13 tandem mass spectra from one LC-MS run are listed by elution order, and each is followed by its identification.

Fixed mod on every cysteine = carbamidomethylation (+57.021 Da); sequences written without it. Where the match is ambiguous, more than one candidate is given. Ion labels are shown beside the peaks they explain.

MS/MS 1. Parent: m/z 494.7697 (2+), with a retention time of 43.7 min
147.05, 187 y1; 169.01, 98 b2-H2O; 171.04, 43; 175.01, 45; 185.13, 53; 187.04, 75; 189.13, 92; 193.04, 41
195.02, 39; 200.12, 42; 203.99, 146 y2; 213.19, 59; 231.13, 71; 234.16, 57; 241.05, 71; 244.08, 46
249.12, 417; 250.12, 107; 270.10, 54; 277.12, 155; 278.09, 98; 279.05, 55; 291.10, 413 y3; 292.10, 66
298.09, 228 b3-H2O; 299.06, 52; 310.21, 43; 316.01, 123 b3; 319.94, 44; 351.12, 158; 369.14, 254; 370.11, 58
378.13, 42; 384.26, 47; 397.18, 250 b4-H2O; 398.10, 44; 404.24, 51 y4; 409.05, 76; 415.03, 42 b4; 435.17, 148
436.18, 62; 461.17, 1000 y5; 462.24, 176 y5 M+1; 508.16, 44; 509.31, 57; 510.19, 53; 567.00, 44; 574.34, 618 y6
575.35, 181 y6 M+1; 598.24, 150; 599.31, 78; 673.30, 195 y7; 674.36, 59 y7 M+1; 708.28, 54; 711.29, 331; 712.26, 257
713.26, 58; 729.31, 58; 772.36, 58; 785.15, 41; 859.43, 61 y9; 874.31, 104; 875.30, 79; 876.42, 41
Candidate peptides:
1) EGEVIGISGK (confidence 0.99)
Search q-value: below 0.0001
Neutral mass: 987.525 Da
Order not fixed by the main ion series: G2-E3

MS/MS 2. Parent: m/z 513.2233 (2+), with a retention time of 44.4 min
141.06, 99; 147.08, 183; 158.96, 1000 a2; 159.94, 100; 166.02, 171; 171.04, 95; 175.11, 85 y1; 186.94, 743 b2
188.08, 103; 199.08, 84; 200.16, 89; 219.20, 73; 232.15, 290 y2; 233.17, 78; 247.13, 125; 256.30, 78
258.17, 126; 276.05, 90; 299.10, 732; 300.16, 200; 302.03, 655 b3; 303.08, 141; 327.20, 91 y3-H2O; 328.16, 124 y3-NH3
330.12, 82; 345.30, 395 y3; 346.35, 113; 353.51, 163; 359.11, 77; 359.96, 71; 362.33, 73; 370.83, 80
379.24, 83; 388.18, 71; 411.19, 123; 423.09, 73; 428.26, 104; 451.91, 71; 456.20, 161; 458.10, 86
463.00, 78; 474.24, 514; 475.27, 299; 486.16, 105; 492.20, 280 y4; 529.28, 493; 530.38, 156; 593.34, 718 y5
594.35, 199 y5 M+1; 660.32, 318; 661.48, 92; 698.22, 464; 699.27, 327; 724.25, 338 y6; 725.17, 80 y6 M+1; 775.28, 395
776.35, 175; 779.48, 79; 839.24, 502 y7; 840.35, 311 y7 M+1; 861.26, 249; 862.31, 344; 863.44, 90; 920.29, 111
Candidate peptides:
1) DADMTM[Oxidation]LGR (confidence 0.99)
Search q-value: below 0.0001
Neutral mass: 1024.432 Da
Order not fixed by the main ion series: D1-A2

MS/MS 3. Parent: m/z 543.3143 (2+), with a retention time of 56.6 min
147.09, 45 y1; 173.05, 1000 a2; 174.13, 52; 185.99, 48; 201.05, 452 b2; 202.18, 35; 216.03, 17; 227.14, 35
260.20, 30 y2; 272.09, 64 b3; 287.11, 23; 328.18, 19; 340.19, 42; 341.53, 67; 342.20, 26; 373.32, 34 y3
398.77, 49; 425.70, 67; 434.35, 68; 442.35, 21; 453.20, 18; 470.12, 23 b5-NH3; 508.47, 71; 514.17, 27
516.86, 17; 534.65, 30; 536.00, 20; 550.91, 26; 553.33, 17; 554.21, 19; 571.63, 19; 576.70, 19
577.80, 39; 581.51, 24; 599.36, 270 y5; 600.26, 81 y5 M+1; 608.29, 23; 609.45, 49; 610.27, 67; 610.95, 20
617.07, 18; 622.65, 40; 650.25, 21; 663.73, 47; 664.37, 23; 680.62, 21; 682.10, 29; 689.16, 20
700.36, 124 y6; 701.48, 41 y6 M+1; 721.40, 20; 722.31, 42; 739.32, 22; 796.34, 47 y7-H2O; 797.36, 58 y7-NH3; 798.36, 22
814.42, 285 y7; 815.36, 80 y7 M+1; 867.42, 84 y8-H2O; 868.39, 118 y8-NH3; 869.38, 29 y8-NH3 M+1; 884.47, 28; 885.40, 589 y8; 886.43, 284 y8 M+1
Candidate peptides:
1) SLANTPELLK (confidence 0.99)
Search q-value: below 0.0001
Neutral mass: 1084.614 Da
Order not fixed by the main ion series: S1-L2, P6-E7

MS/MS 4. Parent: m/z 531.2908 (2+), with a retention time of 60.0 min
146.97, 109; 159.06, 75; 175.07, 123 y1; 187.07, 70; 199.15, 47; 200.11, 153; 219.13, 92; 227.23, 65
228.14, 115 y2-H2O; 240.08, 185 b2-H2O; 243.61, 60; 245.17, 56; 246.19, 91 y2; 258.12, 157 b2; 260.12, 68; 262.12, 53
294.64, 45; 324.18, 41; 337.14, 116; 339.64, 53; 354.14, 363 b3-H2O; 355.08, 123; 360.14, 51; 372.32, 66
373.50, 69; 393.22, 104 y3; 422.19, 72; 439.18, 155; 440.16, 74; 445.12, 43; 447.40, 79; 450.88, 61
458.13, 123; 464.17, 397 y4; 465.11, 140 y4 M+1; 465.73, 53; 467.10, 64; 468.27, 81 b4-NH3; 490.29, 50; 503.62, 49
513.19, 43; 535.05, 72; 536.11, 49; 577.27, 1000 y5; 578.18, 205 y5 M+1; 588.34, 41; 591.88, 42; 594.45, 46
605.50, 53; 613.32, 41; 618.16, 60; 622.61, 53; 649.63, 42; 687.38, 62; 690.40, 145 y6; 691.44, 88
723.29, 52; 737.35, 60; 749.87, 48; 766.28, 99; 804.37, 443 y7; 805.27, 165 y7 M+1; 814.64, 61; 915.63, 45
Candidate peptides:
1) EQNIIAFAR (confidence 0.99)
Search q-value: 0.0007
Neutral mass: 1060.567 Da
Order not fixed by the main ion series: E1-Q2

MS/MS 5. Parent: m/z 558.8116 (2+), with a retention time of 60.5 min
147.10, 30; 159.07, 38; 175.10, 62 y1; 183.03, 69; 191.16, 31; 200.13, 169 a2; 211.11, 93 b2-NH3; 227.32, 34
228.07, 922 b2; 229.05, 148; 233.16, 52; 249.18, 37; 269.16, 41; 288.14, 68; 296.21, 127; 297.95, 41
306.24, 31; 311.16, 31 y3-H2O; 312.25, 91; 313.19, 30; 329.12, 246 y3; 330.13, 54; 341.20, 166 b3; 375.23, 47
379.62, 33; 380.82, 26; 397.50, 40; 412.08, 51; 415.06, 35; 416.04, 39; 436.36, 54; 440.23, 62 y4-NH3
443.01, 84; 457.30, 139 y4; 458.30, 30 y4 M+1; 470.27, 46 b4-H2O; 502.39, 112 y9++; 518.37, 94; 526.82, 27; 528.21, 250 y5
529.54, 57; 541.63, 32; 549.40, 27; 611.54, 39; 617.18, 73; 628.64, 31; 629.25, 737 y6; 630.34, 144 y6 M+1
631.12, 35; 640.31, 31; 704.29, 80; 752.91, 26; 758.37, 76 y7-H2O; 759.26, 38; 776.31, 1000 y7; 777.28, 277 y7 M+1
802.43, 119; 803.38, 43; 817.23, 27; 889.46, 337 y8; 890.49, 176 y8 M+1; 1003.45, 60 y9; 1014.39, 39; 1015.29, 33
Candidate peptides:
1) LNIFTAQPGR (confidence 0.99)
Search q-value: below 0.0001
Neutral mass: 1115.609 Da
Order not fixed by the main ion series: P8-G9

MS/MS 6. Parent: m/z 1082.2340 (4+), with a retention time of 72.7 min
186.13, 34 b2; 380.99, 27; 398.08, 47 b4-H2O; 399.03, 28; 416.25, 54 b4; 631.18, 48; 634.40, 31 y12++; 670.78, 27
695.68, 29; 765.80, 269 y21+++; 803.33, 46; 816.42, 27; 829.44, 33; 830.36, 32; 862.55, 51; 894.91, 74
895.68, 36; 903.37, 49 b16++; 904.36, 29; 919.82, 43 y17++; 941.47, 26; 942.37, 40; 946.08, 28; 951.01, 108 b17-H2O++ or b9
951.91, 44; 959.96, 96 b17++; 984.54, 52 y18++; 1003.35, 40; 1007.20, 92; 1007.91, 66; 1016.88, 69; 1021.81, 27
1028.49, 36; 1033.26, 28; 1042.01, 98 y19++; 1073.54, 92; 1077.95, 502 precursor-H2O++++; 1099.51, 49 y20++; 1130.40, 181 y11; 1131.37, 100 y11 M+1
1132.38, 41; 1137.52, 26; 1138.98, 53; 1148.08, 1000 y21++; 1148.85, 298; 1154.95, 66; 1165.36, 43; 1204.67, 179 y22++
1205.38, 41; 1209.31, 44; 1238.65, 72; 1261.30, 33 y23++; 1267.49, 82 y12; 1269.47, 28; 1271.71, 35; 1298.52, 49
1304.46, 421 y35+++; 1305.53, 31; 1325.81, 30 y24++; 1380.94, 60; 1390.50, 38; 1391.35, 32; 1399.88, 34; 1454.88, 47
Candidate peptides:
1) QGTEPTSYSSDHQEEELLPDDEDLTELHPEETSGQGGIR (confidence 0.99)
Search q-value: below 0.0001
Neutral mass: 4324.907 Da
Order not fixed by the main ion series: Q1-G2, T3-E4, P5-E15, D23-L27, P29-R39

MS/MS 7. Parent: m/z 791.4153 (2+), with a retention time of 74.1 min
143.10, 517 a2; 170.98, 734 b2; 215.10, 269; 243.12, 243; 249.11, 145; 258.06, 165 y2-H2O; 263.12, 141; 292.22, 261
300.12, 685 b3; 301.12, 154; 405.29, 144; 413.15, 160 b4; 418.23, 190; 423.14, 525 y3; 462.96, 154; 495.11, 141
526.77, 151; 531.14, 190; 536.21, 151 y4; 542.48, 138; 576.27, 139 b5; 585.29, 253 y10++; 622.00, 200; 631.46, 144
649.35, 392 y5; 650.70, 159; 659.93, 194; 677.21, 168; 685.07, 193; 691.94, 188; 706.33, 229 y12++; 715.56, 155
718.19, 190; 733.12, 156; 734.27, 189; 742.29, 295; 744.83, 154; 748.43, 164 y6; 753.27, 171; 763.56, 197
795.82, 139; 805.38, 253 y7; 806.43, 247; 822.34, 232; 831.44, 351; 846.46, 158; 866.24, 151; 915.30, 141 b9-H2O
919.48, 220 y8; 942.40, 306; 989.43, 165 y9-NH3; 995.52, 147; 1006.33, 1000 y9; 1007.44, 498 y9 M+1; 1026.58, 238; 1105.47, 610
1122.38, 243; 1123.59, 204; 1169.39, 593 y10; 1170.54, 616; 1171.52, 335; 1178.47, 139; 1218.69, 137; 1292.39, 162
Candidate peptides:
1) GLELYSNGVLIM[Oxidation]EK (confidence 0.99)
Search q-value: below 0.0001
Neutral mass: 1580.816 Da
Order not fixed by the main ion series: G1-L2, M12-K14

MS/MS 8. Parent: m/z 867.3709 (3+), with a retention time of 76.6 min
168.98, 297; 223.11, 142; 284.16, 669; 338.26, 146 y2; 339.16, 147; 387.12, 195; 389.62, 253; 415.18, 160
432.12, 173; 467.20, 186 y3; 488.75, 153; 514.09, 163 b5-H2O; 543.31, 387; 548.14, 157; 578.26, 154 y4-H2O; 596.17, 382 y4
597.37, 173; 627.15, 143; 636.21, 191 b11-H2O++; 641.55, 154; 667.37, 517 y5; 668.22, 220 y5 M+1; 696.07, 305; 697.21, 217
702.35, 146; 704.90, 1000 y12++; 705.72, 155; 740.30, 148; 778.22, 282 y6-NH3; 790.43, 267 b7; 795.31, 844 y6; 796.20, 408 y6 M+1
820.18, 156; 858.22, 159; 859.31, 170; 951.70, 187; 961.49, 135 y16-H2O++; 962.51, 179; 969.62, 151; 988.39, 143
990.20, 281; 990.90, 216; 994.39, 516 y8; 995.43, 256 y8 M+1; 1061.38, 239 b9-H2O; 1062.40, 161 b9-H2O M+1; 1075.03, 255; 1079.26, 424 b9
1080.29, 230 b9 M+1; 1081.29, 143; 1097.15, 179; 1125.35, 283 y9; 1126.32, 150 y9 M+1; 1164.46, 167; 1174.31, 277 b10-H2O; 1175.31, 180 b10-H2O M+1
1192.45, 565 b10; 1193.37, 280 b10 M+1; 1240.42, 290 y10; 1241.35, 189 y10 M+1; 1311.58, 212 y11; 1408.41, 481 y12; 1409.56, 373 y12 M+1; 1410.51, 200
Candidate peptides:
1) LGTEMEECEIPADMQAQAEEYR (confidence 0.99)
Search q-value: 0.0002
Neutral mass: 2599.091 Da
Order not fixed by the main ion series: L1-E7, C8-E9, Q15-A16, Y21-R22

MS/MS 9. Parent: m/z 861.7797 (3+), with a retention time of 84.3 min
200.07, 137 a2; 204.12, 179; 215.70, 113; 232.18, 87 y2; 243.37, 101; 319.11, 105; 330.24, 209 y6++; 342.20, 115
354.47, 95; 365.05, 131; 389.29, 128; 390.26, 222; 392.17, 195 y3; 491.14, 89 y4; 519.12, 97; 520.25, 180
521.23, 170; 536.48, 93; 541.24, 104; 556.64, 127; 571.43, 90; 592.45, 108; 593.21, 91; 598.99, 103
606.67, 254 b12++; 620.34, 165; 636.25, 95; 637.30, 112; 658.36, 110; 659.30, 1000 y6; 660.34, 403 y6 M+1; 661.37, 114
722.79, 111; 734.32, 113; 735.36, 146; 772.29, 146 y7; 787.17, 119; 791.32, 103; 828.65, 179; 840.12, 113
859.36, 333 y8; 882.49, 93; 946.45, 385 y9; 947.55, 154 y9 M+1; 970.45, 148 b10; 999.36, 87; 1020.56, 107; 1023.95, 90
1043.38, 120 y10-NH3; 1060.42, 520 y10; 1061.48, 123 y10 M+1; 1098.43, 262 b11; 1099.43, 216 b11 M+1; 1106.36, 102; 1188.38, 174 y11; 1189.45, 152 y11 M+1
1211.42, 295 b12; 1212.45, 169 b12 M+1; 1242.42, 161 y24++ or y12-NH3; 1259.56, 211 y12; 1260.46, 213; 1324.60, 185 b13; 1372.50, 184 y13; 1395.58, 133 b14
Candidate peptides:
1) VKDGDIEAAAQIIAQNSSLPAVCGR (confidence 0.99)
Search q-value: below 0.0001
Neutral mass: 2582.317 Da
Order not fixed by the main ion series: V1-A10, P20-A21, G24-R25

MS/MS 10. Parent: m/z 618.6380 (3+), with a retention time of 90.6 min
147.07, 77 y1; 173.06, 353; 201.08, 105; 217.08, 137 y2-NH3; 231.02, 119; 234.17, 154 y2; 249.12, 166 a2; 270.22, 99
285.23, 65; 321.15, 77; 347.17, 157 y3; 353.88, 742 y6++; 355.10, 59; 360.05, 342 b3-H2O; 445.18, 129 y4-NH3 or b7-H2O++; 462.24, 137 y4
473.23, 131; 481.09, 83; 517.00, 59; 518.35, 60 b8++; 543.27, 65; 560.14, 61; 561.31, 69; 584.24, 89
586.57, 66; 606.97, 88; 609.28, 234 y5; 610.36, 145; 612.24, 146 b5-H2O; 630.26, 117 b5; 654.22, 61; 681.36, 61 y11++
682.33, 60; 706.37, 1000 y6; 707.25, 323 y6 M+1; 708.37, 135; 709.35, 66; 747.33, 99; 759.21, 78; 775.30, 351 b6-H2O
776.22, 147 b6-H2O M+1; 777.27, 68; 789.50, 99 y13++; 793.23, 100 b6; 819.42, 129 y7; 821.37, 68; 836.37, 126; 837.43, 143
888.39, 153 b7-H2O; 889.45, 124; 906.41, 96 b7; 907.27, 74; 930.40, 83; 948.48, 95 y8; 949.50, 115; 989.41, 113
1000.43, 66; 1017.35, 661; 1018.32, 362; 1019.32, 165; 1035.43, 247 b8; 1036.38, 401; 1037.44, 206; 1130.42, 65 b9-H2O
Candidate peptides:
1) EFTDHYLELPFDLSK (confidence 0.99)
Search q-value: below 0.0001
Neutral mass: 1852.892 Da
Order not fixed by the main ion series: E1-F2, T3-D4

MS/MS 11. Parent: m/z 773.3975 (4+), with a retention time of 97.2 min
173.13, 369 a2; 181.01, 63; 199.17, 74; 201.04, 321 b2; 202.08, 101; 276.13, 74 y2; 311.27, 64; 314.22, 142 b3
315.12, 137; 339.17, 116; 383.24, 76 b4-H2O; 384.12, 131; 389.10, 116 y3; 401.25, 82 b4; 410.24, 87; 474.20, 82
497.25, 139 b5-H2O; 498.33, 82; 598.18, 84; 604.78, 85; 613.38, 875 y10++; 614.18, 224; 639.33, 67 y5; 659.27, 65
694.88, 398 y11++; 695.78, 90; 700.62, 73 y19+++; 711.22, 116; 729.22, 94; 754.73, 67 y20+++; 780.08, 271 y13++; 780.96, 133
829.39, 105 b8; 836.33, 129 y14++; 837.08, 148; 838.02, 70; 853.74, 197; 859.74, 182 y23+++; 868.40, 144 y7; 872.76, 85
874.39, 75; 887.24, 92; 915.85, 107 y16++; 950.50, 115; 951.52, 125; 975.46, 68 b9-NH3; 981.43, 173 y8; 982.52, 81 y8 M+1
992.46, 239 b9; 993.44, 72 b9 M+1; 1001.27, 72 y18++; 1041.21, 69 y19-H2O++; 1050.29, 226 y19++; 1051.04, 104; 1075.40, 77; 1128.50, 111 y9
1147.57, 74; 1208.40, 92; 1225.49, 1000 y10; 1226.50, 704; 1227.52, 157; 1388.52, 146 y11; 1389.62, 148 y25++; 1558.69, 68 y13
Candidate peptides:
1) SLISNPGCYPTASALGLYPFIDNHLIEK (confidence 0.99)
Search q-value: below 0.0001
Neutral mass: 3089.561 Da
Order not fixed by the main ion series: S1-L2, P6-C8, T11-A12, S13-A14, G16-L17, D22-N23, H24-L25, E27-K28

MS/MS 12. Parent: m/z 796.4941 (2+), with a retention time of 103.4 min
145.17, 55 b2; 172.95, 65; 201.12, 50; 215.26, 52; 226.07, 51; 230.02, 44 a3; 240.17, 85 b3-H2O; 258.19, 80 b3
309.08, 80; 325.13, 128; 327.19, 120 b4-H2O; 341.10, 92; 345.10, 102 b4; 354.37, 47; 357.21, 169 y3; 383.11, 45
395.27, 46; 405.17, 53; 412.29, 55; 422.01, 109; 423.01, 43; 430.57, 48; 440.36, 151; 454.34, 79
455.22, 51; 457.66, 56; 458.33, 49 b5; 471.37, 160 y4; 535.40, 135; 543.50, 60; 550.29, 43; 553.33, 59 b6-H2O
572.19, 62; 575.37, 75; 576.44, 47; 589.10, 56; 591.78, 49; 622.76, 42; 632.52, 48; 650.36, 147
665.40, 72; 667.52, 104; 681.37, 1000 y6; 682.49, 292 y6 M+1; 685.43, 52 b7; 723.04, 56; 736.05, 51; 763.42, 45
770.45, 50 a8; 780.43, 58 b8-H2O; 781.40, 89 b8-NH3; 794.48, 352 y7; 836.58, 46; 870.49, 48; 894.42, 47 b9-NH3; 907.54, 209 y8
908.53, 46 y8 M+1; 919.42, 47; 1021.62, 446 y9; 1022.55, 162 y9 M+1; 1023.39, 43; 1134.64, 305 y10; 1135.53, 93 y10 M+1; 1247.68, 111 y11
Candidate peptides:
1) GSLSLINLIPINPIK (confidence 0.99)
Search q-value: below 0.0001
Neutral mass: 1590.974 Da
Order not fixed by the main ion series: G1-S2, P10-I11, P13-K15

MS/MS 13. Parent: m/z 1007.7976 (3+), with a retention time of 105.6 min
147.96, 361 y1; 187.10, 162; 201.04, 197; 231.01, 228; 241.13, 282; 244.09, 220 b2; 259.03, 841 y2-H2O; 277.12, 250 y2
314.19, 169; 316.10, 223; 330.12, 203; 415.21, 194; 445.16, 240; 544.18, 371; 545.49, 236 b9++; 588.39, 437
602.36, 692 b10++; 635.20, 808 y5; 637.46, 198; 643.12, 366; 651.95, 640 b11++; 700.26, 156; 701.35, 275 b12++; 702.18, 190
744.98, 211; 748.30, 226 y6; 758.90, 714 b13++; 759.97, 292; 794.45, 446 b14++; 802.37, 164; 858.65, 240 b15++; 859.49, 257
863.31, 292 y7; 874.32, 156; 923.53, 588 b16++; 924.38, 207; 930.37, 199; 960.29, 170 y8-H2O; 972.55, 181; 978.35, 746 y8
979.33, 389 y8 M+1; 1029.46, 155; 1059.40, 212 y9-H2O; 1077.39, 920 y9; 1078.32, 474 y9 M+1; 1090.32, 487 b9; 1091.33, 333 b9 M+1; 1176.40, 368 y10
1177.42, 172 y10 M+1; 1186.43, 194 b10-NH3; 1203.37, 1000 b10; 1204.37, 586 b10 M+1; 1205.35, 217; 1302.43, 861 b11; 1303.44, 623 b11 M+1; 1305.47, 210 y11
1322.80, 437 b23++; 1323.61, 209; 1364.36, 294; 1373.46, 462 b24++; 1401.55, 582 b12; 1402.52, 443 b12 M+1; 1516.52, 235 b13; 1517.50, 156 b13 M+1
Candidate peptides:
1) NESPFREDDIVVDAEEVVDDIKETEE (confidence 0.99)
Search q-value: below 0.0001
Neutral mass: 3020.371 Da
Order not fixed by the main ion series: N1-E2, S3-D9, K22-E23

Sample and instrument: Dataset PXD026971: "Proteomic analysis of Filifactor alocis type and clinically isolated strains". Organism of origin: Filifactor alocis. Sample details: material: cells; medium: fastidious anaerobe agar; time: 3 days; extract: tryptic digest (PreOmics iST). The protein sample was treated with trypsin for digestion. For these measurements the instrument was Orbitrap Fusion and fragmentation was done by HCD. The fragment scans are low resolution (about ±0.5 m/z).